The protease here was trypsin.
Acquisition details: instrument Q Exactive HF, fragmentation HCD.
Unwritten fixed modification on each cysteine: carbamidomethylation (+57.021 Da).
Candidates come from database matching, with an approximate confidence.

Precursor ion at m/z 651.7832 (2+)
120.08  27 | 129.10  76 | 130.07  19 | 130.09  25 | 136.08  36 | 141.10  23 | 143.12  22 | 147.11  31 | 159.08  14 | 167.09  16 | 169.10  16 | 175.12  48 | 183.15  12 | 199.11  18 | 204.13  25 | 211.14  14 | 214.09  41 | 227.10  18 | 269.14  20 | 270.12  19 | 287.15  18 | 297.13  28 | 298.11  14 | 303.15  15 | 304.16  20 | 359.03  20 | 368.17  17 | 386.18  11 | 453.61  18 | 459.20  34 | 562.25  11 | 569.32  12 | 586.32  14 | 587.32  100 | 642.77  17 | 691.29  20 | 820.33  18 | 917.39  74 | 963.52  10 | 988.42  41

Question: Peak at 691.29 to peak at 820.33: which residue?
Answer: The gap equals 129.04 and corresponds to glutamate (E), which has a residue mass of 129.04.

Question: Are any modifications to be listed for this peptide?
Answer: Negative.

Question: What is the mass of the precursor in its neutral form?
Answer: 1301.552 Da, i.e. (m/z − 1.00728) × 2.

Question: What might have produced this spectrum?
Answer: QWAPEEEEER
Confidence in the match: near certain, 99%
Alternative assignments: none in contention

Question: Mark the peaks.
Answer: {"y7": 917.39, "y1": 175.12, "y8": 988.42, "y7^2+": 459.20, "b2-18": 297.13, "y5": 691.29, "y2": 304.16, "a2": 287.15, "y6": 820.33, "b3-18": 368.17, "y4": 562.25, "b3": 386.18}

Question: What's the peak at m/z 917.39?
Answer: m/z 917.39 is labelled y7, which refers to the last 7 residues (PEEEEER), charge 1+.

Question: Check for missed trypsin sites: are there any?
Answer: It has none.